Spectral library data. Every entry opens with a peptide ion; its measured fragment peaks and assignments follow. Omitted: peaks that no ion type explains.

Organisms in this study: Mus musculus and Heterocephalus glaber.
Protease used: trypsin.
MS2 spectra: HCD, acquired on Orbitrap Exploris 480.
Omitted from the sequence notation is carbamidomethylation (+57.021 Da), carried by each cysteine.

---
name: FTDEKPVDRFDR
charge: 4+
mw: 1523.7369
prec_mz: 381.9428
mass_to_charge: [120.081, 175.119, 189.089, 217.082, 297.164, 302.158, 404.211, 426.212, 452.736, 459.898, 516.782, 572.299, 581.305, 638.816]
rel_int: [86, 28, 6, 8, 6, 6, 6, 17, 100, 16, 20, 8, 18, 8]
label: ["immonium F", "y1", "int(TD-CO)", "int(TD)", "y4(2+)", "y7(3+)", "y6(2+)", "y10(3+)", "y7(2+)", "y11(3+)", "y8(2+)", "y9-H2O(2+)", "y9(2+)", "y10(2+)"]
Est. probability: 0.99

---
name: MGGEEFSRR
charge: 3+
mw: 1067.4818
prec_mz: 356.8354
mass_to_charge: [112.087, 115.051, 120.081, 159.076, 175.119, 187.072, 189.069, 244.092, 283.163, 314.197, 338.683, 347.686, 373.134, 401.227, 403.204, 412.208, 418.253, 440.717, 460.224, 469.228, 548.296, 677.336, 806.382]
rel_int: [4, 4, 3, 2, 10, 3, 1, 3, 6, 2, 2, 9, 2, 10, 2, 3, 2, 15, 6, 100, 13, 11, 1]
label: ["immonium R-NH3", "int(GG)", "immonium F", "int(GE-CO)", "y1", "int(GE)", "b2", "int(GGE)", "y4(2+)", "y2-NH3", "y5-H2O(2+)", "y5(2+)", "int(GGEE)", "y3-NH3", "y6-H2O(2+)", "y6(2+)", "y3", "y7(2+)", "y8-H2O(2+)", "y8(2+)", "y4-NH3", "y5-NH3", "y6-NH3"]
Est. probability: 0.99

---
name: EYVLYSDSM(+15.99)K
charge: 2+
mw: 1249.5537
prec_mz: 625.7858
mass_to_charge: [129.103, 136.076, 147.113, 265.118, 293.114, 374.171, 519.242, 583.241, 682.304, 746.297, 795.396, 859.391, 894.455, 958.462]
rel_int: [42, 29, 35, 100, 59, 34, 27, 40, 64, 67, 47, 41, 20, 21]
label: ["y1-H2O", "immonium Y", "y1", "a2", "b2", "b3-H2O", "y5-CH4SO", "y5", "y6-CH4SO", "y6", "y7-CH4SO", "y7", "y8-CH4SO", "y8"]
Est. probability: 0.99

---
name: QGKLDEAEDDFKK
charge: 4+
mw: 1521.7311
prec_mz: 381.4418
mass_to_charge: [120.081, 129.102, 130.086, 147.113, 173.092, 201.087, 211.643, 269.156, 275.207, 276.171, 297.157, 410.242, 422.275, 426.711, 427.208, 525.270, 537.304, 652.332, 654.315, 852.409]
rel_int: [47, 100, 13, 20, 23, 14, 39, 15, 34, 17, 15, 32, 27, 15, 22, 45, 13, 37, 19, 11]
label: ["immonium F", "y1-H2O", "y1-NH3", "y1", "int(EA-CO)", "int(EA)", "y3(2+)", "y4(2+)", "y2", "int(FK)", "b3-NH3", "b4-NH3", "y3", "y7(2+)", "b8-H2O(2+)", "b5-NH3", "y4", "y5", "b6-NH3", "y7"]
Est. probability: 0.99

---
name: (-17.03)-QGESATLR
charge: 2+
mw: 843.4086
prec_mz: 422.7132
mass_to_charge: [169.062, 175.120, 215.138, 288.204, 367.127, 389.248, 442.278, 460.287, 529.308, 547.320]
rel_int: [22, 35, 18, 26, 21, 100, 21, 70, 20, 43]
label: ["b2", "y1", "int(TL)", "y2", "b4-H2O", "y3", "y4-H2O", "y4", "y5-H2O", "y5"]
Est. probability: 0.99